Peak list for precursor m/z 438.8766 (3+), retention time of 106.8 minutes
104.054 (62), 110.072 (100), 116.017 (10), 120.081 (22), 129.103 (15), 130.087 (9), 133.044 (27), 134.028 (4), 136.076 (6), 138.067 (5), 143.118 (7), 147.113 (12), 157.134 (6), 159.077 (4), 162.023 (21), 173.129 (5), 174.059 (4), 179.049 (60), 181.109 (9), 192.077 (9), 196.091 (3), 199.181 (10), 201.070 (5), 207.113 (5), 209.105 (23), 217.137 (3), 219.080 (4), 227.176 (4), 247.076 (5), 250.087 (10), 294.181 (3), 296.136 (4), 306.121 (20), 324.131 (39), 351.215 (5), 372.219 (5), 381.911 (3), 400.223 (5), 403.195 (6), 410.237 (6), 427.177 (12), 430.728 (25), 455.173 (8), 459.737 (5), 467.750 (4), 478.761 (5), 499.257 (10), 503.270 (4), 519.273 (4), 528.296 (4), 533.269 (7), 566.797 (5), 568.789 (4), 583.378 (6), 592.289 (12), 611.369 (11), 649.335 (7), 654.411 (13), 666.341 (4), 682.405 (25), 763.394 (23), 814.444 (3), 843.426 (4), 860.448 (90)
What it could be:
  MDAHPPRLFAC(+57.02) (confident, 99%)
Calculated mass: 1313.6009 Da | Precursor mass error: +5.4 ppm | Matched intensity: 71% | Cleavages seen: 10 of 10 | Protein's organism: Homo sapiens | Observed mass: 1313.608 Da | Order not fixed by the main ion series: none
Assignments:
104.05 immonium M
110.07 immonium H
120.08 immonium F
133.04 immonium C(cam)
179.05 y1
181.11 internal-AH-CO
209.11 internal-AH
219.08 a2
247.08 b2
250.09 y2
324.13 internal-DAH
351.22 internal-PPR
403.20 b7++
427.18 a4
430.73 y7++
455.17 b4
459.74 b8++
499.26 y8++
533.27 b9++
568.79 b10++
592.29 y10++
611.37 internal-PPRLF
666.34 y5
682.41 internal-PPRLFA
763.39 y6
843.43 y7-NH3
860.45 y7

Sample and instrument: Organism(s): Homo sapiens. Ions fragmented via HCD.